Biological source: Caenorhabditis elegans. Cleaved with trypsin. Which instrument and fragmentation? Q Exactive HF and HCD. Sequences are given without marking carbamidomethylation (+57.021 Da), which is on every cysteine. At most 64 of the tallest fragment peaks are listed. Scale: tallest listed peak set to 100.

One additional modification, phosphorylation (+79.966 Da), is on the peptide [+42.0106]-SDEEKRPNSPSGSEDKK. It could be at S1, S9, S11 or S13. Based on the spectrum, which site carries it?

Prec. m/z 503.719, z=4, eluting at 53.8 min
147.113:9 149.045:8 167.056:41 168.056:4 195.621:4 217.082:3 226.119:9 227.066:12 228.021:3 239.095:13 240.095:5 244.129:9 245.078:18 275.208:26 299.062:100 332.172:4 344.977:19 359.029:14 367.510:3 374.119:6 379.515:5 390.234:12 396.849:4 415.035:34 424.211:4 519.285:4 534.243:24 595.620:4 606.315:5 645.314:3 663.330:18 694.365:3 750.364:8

Checked against y8 2+ at 424.211 and y7 at 750.364: S9 fits, no fit for S11. What is seen for y5 at 606.315, y6 at 663.330 and y7 at 750.364 fits S9 and does not fit S13. Evidence: b2 at 245.078 and b3 at 374.119. Fits S9. Does not fit S1. Site assignment: S9 ([+42.0106]-SDEEKRPNS[+79.9663]PSGSEDKK).

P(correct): 99%
Peak assignments: y1 147.113 | y3 2+ 195.621 | a2 217.082 | b2-H2O 227.066 | b2 245.078 | y2 275.208 | y6 2+ 332.172 | b3 374.119 | y3 390.234 | y8 2+ 424.211 | y4 519.285 | b9-H3PO4 2+ 534.243 | y5 606.315 | y6-H2O 645.314 | y6 663.330 | y7 750.364